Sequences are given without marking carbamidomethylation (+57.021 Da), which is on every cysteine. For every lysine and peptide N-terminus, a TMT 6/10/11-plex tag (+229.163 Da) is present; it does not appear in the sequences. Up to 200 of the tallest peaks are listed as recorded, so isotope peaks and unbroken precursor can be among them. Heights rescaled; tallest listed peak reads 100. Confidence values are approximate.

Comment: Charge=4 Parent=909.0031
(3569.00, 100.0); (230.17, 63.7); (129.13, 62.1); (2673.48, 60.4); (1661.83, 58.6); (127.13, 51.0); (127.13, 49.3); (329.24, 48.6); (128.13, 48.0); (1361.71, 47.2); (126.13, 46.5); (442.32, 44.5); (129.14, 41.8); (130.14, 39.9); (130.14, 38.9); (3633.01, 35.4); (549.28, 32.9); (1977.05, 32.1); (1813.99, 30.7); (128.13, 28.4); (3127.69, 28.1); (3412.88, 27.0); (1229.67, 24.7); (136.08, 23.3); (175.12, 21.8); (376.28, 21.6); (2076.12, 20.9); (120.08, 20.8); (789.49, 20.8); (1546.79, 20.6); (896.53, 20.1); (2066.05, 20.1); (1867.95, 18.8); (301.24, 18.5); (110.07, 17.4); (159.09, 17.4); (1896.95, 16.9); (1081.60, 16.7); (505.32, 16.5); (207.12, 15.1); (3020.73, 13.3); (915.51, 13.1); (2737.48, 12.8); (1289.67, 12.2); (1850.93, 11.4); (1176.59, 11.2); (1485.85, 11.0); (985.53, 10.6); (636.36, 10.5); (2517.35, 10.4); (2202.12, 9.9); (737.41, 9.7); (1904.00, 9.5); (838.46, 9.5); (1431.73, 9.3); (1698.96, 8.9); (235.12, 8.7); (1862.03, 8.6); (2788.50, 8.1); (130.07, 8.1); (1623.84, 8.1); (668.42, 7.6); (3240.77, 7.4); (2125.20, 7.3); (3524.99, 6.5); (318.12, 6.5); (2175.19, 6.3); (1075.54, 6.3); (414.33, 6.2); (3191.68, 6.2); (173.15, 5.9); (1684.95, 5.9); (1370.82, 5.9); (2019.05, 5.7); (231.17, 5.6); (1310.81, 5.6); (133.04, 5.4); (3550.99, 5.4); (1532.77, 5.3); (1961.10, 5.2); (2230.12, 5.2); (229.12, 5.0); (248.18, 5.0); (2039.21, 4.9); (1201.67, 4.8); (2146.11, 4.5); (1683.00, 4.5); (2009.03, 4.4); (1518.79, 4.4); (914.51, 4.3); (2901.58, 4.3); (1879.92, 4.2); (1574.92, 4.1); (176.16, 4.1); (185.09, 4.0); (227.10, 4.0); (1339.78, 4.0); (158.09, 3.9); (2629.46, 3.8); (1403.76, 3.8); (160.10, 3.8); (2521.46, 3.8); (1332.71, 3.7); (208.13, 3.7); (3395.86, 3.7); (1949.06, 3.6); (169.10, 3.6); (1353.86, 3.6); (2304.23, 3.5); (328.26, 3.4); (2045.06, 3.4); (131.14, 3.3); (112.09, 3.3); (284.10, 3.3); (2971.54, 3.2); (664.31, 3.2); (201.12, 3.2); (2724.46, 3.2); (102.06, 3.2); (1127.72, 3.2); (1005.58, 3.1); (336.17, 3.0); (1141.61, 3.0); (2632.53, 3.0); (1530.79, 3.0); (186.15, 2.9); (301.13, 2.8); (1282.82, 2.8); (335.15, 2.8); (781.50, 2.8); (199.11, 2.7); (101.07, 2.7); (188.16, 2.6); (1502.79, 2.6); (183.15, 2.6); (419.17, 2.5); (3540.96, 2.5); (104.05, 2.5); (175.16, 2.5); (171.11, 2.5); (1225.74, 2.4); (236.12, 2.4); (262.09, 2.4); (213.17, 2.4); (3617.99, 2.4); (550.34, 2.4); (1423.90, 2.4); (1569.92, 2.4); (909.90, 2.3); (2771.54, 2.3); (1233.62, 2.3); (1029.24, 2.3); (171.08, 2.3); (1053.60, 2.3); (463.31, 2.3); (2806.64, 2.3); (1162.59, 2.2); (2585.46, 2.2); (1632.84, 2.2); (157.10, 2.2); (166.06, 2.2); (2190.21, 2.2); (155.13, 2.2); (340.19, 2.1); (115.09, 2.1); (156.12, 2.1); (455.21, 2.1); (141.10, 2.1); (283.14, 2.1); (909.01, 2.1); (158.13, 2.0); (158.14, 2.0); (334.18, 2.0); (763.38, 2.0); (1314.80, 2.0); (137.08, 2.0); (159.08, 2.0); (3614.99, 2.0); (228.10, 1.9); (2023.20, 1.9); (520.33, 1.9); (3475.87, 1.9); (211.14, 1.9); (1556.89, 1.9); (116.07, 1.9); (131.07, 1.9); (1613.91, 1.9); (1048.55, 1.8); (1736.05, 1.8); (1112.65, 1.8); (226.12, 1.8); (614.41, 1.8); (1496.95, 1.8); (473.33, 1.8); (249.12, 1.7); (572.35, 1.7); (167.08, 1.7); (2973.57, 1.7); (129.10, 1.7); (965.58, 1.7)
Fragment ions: [(175.12, "y1"), (335.15, "y2"), (549.28, "y4"), (664.31, "y5"), (763.38, "y6"), (1048.55, "y9"), (1162.59, "y10"), (1233.62, "y11"), (1431.73, "y13"), (1530.79, "y14"), (2737.48, "y23"), (3191.68, "y27"), (329.24, "b1"), (442.32, "b2"), (668.42, "b4"), (781.50, "b5"), (896.53, "b6"), (1310.81, "b8"), (1423.90, "b9"), (2585.46, "b20"), (2771.54, "b22"), (158.09, "y1-NH3"), (318.12, "y2-NH3"), (419.17, "y3-NH3"), (2045.06, "y19-CH4SO"), (2146.11, "y20-CH4SO"), (2673.48, "y23-CH4SO"), (2788.50, "y24-CH4SO"), (2901.58, "y25-CH4SO"), (3127.69, "y27-CH4SO"), (3240.77, "y28-CH4SO"), (1736.05, "b13-CH4SO"), (2039.21, "b15-CH4SO"), (2521.46, "b20-CH4SO"), (2806.64, "b23-CH4SO"), (3020.73, "b25-CH4SO"), (301.24, "a1"), (414.33, "a2"), (1282.82, "a8"), (909.01, "prec^4"), (3633.01, "prec"), (102.06, "imm. E"), (104.05, "imm. M"), (112.09, "imm. R-NH3"), (120.08, "imm. F"), (133.04, "imm. C(cam)"), (230.17, "intact tag"), (126.13, "reporter"), (127.13, "reporter"), (127.13, "reporter"), (128.13, "reporter"), (128.13, "reporter"), (129.13, "reporter"), (129.14, "reporter"), (130.14, "reporter"), (130.14, "reporter"), (131.14, "reporter"), (231.17, "intact tag M+1")]
Peptide call: VIPELN[Deamidated]GKLTGM[Oxidation]AFRVPTANVSVVDLTCR
Conf.: 90%
Chemical formula: C154[13C]8H272N40[15N]2O47S2 | Protein: Glyceraldehyde-3-phosphate dehydrogenase (GAPDH, P04406) | Taxon: Homo sapiens | Observed mass: 3631.983 Da | Residues whose order the peaks leave open: P3-E4, G7-K8, T10-R15, P17-T18, V21-S22, L26-T27

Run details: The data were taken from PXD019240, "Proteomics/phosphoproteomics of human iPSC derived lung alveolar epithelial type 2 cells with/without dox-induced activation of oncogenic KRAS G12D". Sampled organism(s): Homo sapiens. Proteins were proteolysed with trypsin. Instrument used: Q Exactive HF-X. The peak lists were processed by MaxQuant, which moves fragments of known charge to their 1+ m/z.